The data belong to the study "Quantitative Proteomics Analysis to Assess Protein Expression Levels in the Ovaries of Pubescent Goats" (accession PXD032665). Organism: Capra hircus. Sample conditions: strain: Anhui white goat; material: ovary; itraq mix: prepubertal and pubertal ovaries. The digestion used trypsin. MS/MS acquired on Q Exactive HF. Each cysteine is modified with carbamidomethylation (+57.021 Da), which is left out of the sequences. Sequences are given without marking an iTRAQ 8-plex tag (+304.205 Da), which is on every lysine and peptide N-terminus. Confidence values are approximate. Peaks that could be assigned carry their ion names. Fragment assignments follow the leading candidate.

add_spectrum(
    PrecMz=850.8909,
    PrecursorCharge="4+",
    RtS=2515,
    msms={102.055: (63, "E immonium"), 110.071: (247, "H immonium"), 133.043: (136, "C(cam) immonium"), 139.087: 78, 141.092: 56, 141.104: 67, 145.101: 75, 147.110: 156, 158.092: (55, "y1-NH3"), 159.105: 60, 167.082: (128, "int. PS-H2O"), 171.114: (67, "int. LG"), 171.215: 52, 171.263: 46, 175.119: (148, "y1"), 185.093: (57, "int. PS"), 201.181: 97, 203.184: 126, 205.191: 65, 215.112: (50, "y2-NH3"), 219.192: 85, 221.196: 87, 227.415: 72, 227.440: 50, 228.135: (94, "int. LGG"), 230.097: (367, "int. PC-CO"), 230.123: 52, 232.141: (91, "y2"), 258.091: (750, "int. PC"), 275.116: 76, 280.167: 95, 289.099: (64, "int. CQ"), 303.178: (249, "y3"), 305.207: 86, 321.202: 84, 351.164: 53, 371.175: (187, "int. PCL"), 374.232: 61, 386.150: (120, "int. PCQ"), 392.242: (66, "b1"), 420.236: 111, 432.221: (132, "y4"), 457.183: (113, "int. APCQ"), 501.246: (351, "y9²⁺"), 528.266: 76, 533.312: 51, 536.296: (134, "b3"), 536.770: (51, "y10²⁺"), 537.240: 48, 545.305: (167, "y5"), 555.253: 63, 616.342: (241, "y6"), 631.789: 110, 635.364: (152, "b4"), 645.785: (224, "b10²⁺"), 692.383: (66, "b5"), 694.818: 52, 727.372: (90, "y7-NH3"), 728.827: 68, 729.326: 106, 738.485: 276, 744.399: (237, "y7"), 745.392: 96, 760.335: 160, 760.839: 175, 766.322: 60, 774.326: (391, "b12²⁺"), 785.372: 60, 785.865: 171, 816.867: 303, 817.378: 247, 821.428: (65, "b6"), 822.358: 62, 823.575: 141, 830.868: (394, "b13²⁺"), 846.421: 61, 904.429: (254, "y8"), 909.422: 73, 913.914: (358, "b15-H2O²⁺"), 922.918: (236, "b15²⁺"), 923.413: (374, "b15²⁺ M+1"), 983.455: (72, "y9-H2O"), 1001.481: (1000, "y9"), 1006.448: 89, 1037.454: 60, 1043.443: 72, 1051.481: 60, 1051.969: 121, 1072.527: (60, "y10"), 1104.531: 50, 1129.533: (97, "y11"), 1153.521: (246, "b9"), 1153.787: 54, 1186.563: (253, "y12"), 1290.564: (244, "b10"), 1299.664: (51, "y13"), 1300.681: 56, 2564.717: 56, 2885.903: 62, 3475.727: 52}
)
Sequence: SSGVGECGDHPCLPSPCLGGAPCQALEAGR - confident, 99%
Mods: only the fixed ones
Backbone bonds with an ion: 23 of 29
Protein: Agrin (AGRN, A0A452DTQ8)
Taxon: Capra hircus
Measured neutral mass: 3399.534 Da
Stretches of unproven order: S2-G3, C7-D9, P11-C12, P14-S15, P16-C17